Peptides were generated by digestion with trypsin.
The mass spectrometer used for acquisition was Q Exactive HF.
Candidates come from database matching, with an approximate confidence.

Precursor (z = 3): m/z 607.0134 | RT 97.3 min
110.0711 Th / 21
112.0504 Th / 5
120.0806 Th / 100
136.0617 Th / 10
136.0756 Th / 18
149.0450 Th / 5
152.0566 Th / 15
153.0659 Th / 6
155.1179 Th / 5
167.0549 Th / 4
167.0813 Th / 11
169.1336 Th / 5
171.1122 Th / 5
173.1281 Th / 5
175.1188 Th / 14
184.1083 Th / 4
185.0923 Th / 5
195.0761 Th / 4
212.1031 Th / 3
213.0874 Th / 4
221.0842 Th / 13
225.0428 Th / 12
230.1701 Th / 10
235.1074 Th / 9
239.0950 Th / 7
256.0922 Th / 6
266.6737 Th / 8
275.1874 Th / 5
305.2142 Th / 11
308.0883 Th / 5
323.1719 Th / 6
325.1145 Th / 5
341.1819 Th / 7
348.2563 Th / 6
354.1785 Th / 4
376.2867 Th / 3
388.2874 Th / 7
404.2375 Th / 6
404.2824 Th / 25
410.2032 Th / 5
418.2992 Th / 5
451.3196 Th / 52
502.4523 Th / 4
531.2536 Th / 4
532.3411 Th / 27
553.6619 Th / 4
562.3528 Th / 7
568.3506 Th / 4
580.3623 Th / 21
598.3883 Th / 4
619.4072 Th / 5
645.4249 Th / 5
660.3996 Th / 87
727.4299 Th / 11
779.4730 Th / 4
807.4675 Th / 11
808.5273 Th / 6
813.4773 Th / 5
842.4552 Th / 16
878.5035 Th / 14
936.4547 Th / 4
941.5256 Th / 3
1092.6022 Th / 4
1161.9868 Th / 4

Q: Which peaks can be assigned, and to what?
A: 120.0806 = immonium F | 660.3996 = b3 | 451.3196 = y1 | 532.3411 = b2 | 404.2824 = b1 | 580.3623 = y2 | 842.4552 = y4 | 878.5035 = b5 | 807.4675 = b4 | 305.2142 = tag ion | 727.4299 = y3 | 562.3528 = y2-H2O | 171.1122 = int. AV | 779.4730 = a4 | 1092.6022 = b7 | 376.2867 = a1 | 941.5256 = y5

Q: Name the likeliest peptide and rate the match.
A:
- (+304.21)-VQQFAVDFEK(+304.21) - confident

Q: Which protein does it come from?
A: Dynamin-1 (Dnm1, P21575), residues 333 to 342 (shared; other genes: 1).

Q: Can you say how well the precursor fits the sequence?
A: Computed m/z 607.0130, giving +0.6 ppm error.

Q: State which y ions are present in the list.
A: y1, y2, y3, y4 and y5.